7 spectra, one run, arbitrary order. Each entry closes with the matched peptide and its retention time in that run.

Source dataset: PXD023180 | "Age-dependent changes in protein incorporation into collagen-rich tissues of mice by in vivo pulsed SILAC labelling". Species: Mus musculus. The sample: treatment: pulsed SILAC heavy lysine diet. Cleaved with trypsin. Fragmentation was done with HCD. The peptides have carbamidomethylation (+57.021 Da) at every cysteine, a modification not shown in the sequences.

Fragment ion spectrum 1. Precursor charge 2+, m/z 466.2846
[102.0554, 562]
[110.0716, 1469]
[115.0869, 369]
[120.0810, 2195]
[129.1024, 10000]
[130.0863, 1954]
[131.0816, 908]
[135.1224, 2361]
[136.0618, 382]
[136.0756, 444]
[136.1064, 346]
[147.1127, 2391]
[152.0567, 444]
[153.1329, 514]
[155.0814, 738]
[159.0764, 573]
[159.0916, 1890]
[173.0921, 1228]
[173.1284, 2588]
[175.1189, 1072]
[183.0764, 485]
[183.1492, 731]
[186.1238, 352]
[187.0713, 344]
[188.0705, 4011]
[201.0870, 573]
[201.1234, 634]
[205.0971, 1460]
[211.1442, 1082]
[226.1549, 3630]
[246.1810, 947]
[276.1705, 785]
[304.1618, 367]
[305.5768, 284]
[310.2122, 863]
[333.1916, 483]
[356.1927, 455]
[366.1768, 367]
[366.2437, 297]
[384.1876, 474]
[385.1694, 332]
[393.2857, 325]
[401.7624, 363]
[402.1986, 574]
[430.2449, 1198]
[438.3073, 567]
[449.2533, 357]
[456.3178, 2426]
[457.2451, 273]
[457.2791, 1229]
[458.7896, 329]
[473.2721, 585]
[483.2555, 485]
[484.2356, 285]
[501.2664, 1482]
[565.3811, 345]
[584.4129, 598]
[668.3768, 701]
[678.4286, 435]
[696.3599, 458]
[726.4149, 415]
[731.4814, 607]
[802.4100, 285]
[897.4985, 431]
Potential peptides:
#1 EAFKPLVK, probability 0.99
Fragment matches:
147.1127	y1
246.1810	y2
456.3178	y4
584.4129	y5
731.4814	y6
366.2437	y6^2
401.7624	y7^2
201.0870	b2
129.1024	y1-H2O
130.0863	y1-NH3
438.3073	y4-H2O
183.0764	b2-H2O
668.3768	b6-H2O
102.0554	a1
173.0921	a2
457.2791	precursor-H2O^2
310.2122	int PLV
120.0810	imm F
Recorded at 30.0 min

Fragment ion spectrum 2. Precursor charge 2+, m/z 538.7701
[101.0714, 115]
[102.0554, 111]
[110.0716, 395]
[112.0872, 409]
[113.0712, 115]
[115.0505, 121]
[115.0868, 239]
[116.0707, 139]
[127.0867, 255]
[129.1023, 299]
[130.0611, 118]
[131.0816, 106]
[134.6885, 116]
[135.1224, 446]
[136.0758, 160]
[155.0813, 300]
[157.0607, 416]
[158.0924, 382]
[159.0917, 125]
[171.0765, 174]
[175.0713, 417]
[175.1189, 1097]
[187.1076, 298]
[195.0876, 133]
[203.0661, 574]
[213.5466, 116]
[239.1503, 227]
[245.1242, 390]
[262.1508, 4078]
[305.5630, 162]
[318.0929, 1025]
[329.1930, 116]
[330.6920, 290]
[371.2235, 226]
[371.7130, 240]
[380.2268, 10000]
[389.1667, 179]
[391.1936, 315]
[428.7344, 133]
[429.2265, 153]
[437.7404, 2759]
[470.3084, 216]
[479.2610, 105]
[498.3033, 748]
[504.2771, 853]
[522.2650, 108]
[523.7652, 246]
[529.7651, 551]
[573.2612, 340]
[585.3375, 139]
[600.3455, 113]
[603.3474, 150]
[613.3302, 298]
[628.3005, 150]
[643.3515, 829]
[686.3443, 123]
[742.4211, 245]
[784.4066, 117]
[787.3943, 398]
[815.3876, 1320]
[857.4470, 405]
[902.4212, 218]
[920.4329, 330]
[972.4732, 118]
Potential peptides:
#1 SDDVRLESR, probability 0.99
Fragment matches:
175.1189	y1
262.1508	y2
391.1936	y3
504.2771	y4
330.6920	y5^2
380.2268	y6^2
437.7404	y7^2
203.0661	b2
318.0929	b3
573.2612	b5
686.3443	b6
815.3876	b7
902.4212	b8
158.0924	y1-NH3
245.1242	y2-NH3
643.3515	y5-NH3
742.4211	y6-NH3
371.2235	y6-H2O^2
371.7130	y6-NH3^2
857.4470	y7-NH3
428.7344	y7-H2O^2
429.2265	y7-NH3^2
972.4732	y8-NH3
175.0713	a2
787.3943	a7
529.7651	precursor-H2O^2
498.3033	int VRLE
102.0554	imm E
112.0872	imm R-NH3
Recorded at 23.9 min

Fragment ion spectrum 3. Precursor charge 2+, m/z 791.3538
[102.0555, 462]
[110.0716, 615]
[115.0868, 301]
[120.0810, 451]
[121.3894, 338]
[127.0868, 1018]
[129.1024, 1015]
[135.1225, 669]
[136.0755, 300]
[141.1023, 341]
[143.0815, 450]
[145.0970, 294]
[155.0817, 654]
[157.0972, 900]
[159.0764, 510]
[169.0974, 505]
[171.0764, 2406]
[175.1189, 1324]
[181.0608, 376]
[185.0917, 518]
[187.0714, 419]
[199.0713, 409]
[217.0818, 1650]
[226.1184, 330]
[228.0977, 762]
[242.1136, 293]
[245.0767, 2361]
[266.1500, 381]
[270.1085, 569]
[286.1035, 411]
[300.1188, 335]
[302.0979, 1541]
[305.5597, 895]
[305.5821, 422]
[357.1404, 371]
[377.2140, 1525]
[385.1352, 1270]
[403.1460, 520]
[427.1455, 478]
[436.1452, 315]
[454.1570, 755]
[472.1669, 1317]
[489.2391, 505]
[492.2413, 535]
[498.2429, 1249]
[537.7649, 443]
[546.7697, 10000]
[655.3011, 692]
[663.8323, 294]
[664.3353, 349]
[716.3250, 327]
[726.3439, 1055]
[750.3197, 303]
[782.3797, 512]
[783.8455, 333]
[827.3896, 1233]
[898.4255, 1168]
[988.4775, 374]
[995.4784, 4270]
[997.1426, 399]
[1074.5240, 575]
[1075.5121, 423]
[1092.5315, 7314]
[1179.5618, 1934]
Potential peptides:
#1 DEGTSPPATAYDTTR, probability 0.99
Fragment matches:
175.1189	y1
377.2140	y3
492.2413	y4
655.3011	y5
726.3439	y6
827.3896	y7
898.4255	y8
995.4784	y9
498.2429	y9^2
1092.5315	y10
546.7697	y10^2
1179.5618	y11
245.0767	b2
302.0979	b3
403.1460	b4
489.2391	y9-H2O^2
1074.5240	y10-H2O
1075.5121	y10-NH3
537.7649	y10-H2O^2
385.1352	b4-H2O
472.1669	b5-H2O
217.0818	a2
141.1023	int PA-CO
157.0972	int SP-CO
159.0764	int GT
169.0974	int PA
185.0917	int SP
187.0714	int EG
266.1500	int PPA
102.0555	imm E
136.0755	imm Y
Recorded at 32.2 min

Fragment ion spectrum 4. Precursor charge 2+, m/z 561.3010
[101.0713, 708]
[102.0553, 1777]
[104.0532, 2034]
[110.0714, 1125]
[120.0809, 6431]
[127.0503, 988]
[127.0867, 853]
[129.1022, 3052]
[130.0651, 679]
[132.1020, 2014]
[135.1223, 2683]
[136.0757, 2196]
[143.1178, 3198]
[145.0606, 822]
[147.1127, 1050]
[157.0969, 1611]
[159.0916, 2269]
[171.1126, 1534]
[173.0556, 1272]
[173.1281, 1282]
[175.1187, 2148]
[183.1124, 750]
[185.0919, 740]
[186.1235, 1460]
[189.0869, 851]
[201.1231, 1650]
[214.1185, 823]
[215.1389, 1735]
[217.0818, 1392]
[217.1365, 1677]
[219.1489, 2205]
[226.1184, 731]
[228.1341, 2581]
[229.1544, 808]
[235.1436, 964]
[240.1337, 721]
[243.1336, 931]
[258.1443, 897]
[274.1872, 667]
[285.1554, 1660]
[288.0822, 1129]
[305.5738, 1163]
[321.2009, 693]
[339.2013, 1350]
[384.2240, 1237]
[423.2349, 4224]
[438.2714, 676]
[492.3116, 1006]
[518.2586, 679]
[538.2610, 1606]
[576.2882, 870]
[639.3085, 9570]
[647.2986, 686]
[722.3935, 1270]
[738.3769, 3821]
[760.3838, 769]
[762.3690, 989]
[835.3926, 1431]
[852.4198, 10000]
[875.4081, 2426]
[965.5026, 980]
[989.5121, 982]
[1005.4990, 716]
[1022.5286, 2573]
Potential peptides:
#1 VGINVTDFTR, probability 0.99
Fragment matches:
175.1187	y1
423.2349	y3
538.2610	y4
639.3085	y5
738.3769	y6
852.4198	y7
965.5026	y8
1022.5286	y9
157.0969	b2
384.2240	b4
835.3926	y7-NH3
1005.4990	y9-NH3
129.1022	a2
143.1178	int GI-CO
171.1126	int GI
173.1281	int VT-CO
183.1124	int VT-H2O
186.1235	int NV-CO
189.0869	int TD-CO
201.1231	int VT
214.1185	int NV
217.0818	int TD
228.1341	int IN
285.1554	int GIN
120.0809	imm F
Recorded at 46.9 min

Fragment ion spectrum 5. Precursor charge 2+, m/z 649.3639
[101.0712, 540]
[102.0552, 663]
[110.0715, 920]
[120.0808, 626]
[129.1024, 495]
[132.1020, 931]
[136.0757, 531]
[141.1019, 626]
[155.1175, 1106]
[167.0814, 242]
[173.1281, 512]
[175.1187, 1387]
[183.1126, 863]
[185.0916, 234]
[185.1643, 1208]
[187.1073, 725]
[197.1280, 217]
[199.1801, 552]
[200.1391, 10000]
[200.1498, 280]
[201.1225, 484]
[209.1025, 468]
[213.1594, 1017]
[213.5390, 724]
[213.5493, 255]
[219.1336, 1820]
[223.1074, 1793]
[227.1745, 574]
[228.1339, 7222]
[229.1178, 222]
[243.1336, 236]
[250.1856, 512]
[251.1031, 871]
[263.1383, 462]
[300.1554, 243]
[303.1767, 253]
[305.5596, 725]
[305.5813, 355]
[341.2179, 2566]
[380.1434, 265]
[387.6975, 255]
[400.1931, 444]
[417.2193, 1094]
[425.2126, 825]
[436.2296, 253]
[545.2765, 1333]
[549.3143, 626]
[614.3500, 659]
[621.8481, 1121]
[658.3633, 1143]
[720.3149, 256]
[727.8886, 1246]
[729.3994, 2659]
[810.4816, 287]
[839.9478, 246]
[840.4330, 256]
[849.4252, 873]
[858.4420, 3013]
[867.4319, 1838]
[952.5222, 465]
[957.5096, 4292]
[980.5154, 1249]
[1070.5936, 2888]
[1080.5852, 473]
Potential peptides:
#1 NIIVEALQNQR, probability 0.99
Fragment matches:
175.1187	y1
303.1767	y2
417.2193	y3
545.2765	y4
658.3633	y5
729.3994	y6
858.4420	y7
957.5096	y8
1070.5936	y9
228.1339	b2
341.2179	b3
400.1931	y3-NH3
840.4330	y7-H2O
200.1391	a2
185.1643	int IV-CO
199.1801	int II-CO
201.1225	int VE-CO
213.1594	int IV
227.1745	int II
229.1178	int VE
300.1554	int VEA
101.0712	imm Q
102.0552	imm E
Recorded at 46.0 min

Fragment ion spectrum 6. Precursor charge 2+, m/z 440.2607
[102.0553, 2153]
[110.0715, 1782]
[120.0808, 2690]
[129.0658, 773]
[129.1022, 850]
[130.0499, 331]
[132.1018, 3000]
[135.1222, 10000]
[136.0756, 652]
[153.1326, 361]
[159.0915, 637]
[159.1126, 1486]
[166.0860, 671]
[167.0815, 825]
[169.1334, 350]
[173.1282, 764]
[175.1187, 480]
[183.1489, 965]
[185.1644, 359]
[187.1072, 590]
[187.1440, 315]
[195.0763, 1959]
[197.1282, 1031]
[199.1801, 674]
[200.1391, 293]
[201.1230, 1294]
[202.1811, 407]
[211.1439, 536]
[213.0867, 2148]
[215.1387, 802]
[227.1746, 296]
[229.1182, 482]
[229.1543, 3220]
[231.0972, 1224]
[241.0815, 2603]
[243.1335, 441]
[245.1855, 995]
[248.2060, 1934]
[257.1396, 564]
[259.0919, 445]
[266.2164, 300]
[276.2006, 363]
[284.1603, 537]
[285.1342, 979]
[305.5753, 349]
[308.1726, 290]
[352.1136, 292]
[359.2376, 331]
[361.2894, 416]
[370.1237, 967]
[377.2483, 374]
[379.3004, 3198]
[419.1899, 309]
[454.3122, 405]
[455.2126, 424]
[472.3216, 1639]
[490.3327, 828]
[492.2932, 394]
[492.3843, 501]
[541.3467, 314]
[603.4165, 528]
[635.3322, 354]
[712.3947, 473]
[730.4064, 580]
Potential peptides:
#1 EELELLK(+6), probability 0.95
Fragment matches:
153.1326	y1
266.2164	y2
379.3004	y3
259.0919	b2
135.1222	y1-H2O
248.2060	y2-H2O
361.2894	y3-H2O
490.3327	y4-H2O
603.4165	y5-H2O
241.0815	b2-H2O
102.0553	a1
231.0972	a2
Recorded at 45.2 min

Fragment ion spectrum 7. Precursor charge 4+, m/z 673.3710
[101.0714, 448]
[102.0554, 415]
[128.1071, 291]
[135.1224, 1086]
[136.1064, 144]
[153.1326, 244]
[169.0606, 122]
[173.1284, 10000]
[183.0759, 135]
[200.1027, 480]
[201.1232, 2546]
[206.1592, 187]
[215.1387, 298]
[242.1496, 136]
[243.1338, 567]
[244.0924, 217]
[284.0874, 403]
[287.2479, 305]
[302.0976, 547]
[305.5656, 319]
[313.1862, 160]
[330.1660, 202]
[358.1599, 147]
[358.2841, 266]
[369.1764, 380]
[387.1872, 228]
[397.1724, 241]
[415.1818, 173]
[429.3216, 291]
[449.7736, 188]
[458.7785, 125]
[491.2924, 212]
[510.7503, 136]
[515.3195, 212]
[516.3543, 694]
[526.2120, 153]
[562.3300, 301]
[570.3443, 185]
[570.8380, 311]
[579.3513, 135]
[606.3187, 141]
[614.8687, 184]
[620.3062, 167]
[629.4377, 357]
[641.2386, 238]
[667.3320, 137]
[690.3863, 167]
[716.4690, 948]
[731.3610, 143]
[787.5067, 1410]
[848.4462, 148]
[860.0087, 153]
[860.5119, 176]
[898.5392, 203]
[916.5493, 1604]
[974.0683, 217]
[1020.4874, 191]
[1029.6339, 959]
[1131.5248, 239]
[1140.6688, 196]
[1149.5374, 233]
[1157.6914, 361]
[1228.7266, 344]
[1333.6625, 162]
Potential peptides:
#1 SLEGDLEDLK(+6)DQIAQLEASLSAAK(+6)K(+6), probability 0.99
Fragment matches:
153.1326	y1
287.2479	y2
358.2841	y3
429.3216	y4
516.3543	y5
629.4377	y6
716.4690	y7
787.5067	y8
916.5493	y9
458.7785	y9^2
1029.6339	y10
515.3195	y10^2
1157.6914	y11
579.3513	y11^2
1228.7266	y12
614.8687	y12^2
860.0087	y16^2
974.0683	y18^2
201.1232	b2
330.1660	b3
387.1872	b4
135.1224	y1-H2O
136.1064	y1-NH3
898.5392	y9-H2O
449.7736	y9-H2O^2
1140.6688	y11-NH3
570.3443	y11-H2O^2
570.8380	y11-NH3^2
369.1764	b4-H2O
173.1284	a2
200.1027	int AQ
206.1592	int AK(+6)
215.1387	int LE-CO
242.1496	int QI
243.1338	int LE
244.0924	int DQ
284.0874	int EGD-H2O
302.0976	int EGD
313.1862	int QIA
358.1599	int DLE
415.1818	int LEGD
491.2924	int LK(+6)DQ
101.0714	imm Q
102.0554	imm E
860.5119	y16^2+i
Recorded at 71.8 min